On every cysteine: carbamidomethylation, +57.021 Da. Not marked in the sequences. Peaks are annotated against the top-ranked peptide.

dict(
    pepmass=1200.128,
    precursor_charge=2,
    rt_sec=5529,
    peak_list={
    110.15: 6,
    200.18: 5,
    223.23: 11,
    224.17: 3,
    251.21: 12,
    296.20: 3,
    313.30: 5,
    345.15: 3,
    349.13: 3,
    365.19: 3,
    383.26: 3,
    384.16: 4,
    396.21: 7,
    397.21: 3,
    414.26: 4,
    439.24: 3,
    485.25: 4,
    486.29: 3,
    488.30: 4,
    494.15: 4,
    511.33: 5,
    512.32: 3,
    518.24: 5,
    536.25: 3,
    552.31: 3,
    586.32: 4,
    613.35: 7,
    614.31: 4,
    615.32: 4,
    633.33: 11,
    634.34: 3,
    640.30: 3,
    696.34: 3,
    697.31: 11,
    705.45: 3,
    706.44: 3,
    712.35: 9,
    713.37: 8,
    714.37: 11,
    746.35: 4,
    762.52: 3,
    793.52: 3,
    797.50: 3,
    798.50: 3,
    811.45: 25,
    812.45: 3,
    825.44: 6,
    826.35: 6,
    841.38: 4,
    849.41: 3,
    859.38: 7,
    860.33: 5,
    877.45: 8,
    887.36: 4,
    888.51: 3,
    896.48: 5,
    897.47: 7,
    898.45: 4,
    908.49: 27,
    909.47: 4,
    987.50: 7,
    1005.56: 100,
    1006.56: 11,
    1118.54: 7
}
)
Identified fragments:
  488.30 y4
  811.45 y7
  908.49 y8
  1005.56 y9
  200.18 b2
  313.30 b3
  414.26 b4
  877.45 b8
  793.52 y7-18
  987.50 y9-18
  296.20 b3-17
  396.21 b4-18
  511.33 b5-18
  640.30 b6-17
  697.31 b7-17
  859.38 b8-18
  849.41 a8
  714.37 b7 or y6
  812.45 y7 iso1
  909.47 y8 iso1
  1006.56 y9 iso1
First choice: QALTDQGYYLQLPPPPEDLLK
ID confidence: fair
Could also be: QALSEQGYYLQLPPPPEDLLK - speculative

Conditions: Proteins were subjected to digestion with trypsin. Instrument for these spectra: Orbitrap Fusion Lumos. Fragments were measured at unit resolution, so match them within 0.5 m/z.